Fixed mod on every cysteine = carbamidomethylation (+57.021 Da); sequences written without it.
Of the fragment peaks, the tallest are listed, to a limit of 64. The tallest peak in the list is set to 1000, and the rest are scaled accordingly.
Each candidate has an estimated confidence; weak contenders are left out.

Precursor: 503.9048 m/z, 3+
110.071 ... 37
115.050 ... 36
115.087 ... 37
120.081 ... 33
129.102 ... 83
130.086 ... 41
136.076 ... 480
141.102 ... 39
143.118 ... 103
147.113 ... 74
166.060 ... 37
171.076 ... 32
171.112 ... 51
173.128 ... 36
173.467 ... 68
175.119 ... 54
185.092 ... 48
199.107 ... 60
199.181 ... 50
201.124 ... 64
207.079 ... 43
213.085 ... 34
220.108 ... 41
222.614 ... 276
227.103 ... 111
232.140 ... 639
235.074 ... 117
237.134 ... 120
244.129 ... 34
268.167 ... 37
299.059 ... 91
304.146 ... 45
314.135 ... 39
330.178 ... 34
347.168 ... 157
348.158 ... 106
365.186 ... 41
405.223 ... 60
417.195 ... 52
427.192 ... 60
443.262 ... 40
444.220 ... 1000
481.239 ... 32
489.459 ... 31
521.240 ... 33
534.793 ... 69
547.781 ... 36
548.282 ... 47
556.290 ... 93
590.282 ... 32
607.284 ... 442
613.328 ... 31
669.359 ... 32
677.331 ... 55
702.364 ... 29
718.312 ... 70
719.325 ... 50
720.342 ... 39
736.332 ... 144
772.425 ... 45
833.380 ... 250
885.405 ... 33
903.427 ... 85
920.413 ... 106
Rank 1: M(ox)SLK(gg)SPEYPDGR 0.99
Theoretical neutral mass: 1508.6929 Da
Precursor mass error: -0.2 ppm
Matched intensity: 74%
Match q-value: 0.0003
Precursor neutral mass: 1508.693 Da
Order not fixed by the main ion series: M1-S2
Fragment matches:
110.071 ... 37 ?
115.050 ... 36 ?
115.087 ... 37 ?
120.081 ... 33 ?
129.102 ... 83 ?
130.086 ... 41 ?
136.076 ... 480 imm. Y
141.102 ... 39 ?
143.118 ... 103 ?
147.113 ... 74 ?
166.060 ... 37 ?
171.076 ... 32 b2-CH4SO
171.112 ... 51 ?
173.128 ... 36 internal SL-CO
173.467 ... 68 ?
175.119 ... 54 y1
185.092 ... 48 internal SP
199.107 ... 60 internal PE-CO
199.181 ... 50 ?
201.124 ... 64 internal SL
207.079 ... 43 a2
213.085 ... 34 internal PD
220.108 ... 41 ?
222.614 ... 276 y4^2
227.103 ... 111 internal PE
232.140 ... 639 y2
235.074 ... 117 b2
237.134 ... 120 ?
244.129 ... 34 ?
268.167 ... 37 ?
299.059 ... 91 ?
304.146 ... 45 y5^2
314.135 ... 39 internal SPE
330.178 ... 34 internal K(gg)S
347.168 ... 157 y3
348.158 ... 106 b3
365.186 ... 41 ?
405.223 ... 60 ?
417.195 ... 52 y7^2
427.192 ... 60 y4-NH3
443.262 ... 40 internal SLK(gg)
444.220 ... 1000 y4
481.239 ... 32 ?
489.459 ... 31 ?
521.240 ... 33 ?
534.793 ... 69 ?
547.781 ... 36 ?
548.282 ... 47 ?
556.290 ... 93 ?
590.282 ... 32 ?
607.284 ... 442 y5
613.328 ... 31 b5-CH4SO
669.359 ... 32 ?
677.331 ... 55 b5
702.364 ... 29 ?
718.312 ... 70 y6-H2O
719.325 ... 50 ?
720.342 ... 39 ?
736.332 ... 144 y6
772.425 ... 45 ?
833.380 ... 250 y7
885.405 ... 33 b7-H2O
903.427 ... 85 b7
920.413 ... 106 y8

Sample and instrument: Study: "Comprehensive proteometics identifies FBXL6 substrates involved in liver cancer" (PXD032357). Organism of origin: Mus musculus. The study asks how FBXL6 overexpression in hepatocytes drives hepatocellular carcinoma by profiling ubiquitinated proteins. Liver tissues were compared: normal liver, tumour-adjacent tissue and HCC tumours from Fbxl6 LSL;Alb-Cre and Alb-Cre mice, with two replicates per tissue group. Sample details: material: liver tissue; health: hepatocellular carcinoma. Protease for the digest: trypsin. Acquired on Orbitrap Fusion with HCD.